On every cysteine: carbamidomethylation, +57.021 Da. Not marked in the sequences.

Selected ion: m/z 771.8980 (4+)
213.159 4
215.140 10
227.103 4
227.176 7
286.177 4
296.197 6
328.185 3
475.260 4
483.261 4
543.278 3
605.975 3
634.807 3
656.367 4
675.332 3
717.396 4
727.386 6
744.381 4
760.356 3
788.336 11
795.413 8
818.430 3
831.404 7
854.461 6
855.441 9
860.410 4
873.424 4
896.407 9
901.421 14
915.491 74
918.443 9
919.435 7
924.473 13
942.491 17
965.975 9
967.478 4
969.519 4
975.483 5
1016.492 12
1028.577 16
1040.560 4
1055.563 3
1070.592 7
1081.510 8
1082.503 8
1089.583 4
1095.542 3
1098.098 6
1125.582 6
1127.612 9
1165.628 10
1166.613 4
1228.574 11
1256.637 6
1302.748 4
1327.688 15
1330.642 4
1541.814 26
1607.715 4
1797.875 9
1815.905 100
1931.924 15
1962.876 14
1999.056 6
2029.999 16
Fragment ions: {"y15": 1815.905, "y8": 915.491, "b10": 942.491, "y17": 2029.999, "y9": 1028.577, "b10-H2O": 924.473, "PEYNFH internal": 788.336, "y10": 1165.628, "y16++": 965.975, "y15-H2O": 1797.875, "y13++": 795.413, "b2": 227.176, "y23-H2O++": 1256.637, "b7": 727.386, "PE internal": 227.103, "b6": 656.367, "IV internal": 213.159, "y6": 717.396, "IAT internal": 286.177, "y4": 475.260, "b11": 1055.563, "y15+++": 605.975, "y7": 818.430, "IVD internal": 328.185}
Potential peptides:
* LLEAQTATGGIVDPEYNFHLPTEIATQR [0.99]
Molecular formula: C137H214N36O45 | Theoretical neutral mass: 3083.5564 Da | Mass error: +2.1 ppm | Explained intensity: 54% | Bond coverage: 14 of 27 | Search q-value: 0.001 | Protein match: Plectin isoform X1 (plecb, A0A8M9PDC8) | Protein positions: 5179-5206 | Species: Danio rerio | Order taken from the database: E3-T6, T8-G10, P14-E15, Y16-F18, E23-I24, A25-R28

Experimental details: organism=Danio rerio. The digestion used trypsin. The instrument was Q Exactive HF. Peaks come from MaxQuant's processed lists, in which most multiply charged fragments are given as 1+.